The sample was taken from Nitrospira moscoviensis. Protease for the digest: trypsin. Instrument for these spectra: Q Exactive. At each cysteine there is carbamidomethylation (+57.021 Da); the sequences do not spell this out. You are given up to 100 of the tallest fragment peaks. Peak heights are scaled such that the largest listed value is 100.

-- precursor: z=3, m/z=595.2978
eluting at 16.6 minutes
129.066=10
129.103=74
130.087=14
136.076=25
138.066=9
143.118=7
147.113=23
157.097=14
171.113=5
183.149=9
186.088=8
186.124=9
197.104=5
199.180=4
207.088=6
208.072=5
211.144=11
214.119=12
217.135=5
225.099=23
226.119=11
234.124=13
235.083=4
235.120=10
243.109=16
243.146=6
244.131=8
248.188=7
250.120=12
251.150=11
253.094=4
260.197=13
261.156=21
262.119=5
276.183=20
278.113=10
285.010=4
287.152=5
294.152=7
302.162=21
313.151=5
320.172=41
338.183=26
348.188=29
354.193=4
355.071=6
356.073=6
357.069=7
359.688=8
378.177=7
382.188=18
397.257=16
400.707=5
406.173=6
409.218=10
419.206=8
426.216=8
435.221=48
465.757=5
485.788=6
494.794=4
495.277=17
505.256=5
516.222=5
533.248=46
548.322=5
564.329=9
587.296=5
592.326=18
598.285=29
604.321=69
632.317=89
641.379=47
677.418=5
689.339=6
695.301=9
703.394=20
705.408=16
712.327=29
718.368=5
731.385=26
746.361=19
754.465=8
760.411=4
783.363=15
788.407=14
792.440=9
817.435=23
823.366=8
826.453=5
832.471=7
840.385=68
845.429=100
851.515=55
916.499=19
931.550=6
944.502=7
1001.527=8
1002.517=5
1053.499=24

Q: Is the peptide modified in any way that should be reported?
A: Modifications to report: none.

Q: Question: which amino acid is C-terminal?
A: Lysine (K).

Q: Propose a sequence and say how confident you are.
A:
* FRDNVVGGVGANYSSNK (near certain, 99%)

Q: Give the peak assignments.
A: 129.066 [internal-GA] | 129.103 [y(1)-H2O] | 130.087 [y(1)-NH3] | 136.076 [Imm-Y] | 147.113 [y(1)] | 157.097 [internal-VG] | 186.088 [internal-AN] | 186.124 [internal-NV-CO] | 214.119 [internal-NV] | 243.109 [internal-GAN] | 243.146 [y(2)-H2O] | 244.131 [y(2)-NH3] | 250.120 [internal-NY-CO] | 261.156 [y(2)] | 276.183 [a(2)] | 278.113 [internal-NY] | 287.152 [b(2)-NH3] | 348.188 [y(3)] | 406.173 [internal-GANY] | 419.206 [b(3)] | 435.221 [y(4)] | 505.256 [a(4)] | 516.222 [b(4)-NH3] | 533.248 [b(4)] | 598.285 [y(5)] | 604.321 [a(5)] | 632.317 [b(5)] | 695.301 [y(6)-NH3] | 703.394 [a(6)] | 712.327 [y(6)] | 731.385 [b(6)] | 760.411 [a(7)] | 783.363 [y(7)] | 788.407 [b(7)] | 817.435 [a(8)] | 823.366 [y(8)-NH3] | 840.385 [y(8)] | 845.429 [b(8)] | 916.499 [a(9)] | 944.502 [b(9)] | 1001.527 [b(10)] | 1053.499 [y(11)]
Probably co-isolated: ISHPLPFHLK, 2+, precursor 594.85. Ions: 260.197 [y(2)] | 338.183 [b(3)] | 397.257 [y(3)] | 548.322 [b(5)] | 641.379 [y(5)] | 754.465 [y(6)] | 792.440 [b(7)] | 851.515 [y(7)]